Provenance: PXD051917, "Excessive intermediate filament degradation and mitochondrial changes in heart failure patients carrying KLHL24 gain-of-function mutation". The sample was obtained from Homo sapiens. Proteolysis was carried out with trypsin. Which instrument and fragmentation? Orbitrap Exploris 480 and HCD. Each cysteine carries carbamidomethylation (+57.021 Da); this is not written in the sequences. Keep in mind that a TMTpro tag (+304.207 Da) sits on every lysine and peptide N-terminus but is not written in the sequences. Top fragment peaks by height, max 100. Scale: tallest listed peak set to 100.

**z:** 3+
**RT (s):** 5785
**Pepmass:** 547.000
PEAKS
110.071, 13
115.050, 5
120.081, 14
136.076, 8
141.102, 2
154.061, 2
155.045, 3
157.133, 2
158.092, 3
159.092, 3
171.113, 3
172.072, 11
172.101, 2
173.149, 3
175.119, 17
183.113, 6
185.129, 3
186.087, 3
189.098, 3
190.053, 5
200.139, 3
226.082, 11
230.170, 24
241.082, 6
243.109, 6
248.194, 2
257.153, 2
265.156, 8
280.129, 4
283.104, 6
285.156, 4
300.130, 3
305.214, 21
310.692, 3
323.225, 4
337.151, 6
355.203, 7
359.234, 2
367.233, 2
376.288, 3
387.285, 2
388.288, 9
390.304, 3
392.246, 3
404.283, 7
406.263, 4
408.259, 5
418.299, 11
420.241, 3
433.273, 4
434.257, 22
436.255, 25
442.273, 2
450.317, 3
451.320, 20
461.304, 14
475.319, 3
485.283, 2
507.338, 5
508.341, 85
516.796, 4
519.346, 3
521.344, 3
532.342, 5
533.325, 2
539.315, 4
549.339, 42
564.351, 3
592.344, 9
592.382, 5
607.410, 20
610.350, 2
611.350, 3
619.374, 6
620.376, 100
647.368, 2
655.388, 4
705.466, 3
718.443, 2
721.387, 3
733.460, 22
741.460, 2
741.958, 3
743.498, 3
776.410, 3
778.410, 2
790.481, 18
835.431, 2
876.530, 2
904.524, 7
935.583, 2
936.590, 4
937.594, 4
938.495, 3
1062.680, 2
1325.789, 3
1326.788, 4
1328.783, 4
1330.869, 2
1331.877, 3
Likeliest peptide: MLALGNQVGK, 99%
Modifications: only the fixed ones
Monoisotopic mass: 1637.9784 Da
Explained intensity: 52%
Bond coverage: 9 of 9
From protein: Polycomb protein EED (EED, O75530)
Residues: 376-385
Species: Homo sapiens
Observed mass: 1637.978 Da
Labelled peaks: 451.320 y1+ +K | 508.341 y2+ +G | 607.410 y3+ +V | 436.255 b1+ +M | 549.339 b2+ +L | 620.376 b3+ +A | 733.460 b4+ +L | 790.481 b5+ +G | 904.524 b6+ +N | 718.443 y4-NH3+ | 408.259 a1+ | 521.344 a2+ | 592.382 a3+ | 705.466 a4+ | 876.530 a6+ | 157.133 internal LA-CO | 171.113 internal LG | 172.072 internal GN | 185.129 internal LA | 243.109 internal NQ | 285.156 internal LGN | 300.130 internal GNQ | 305.214 whole tag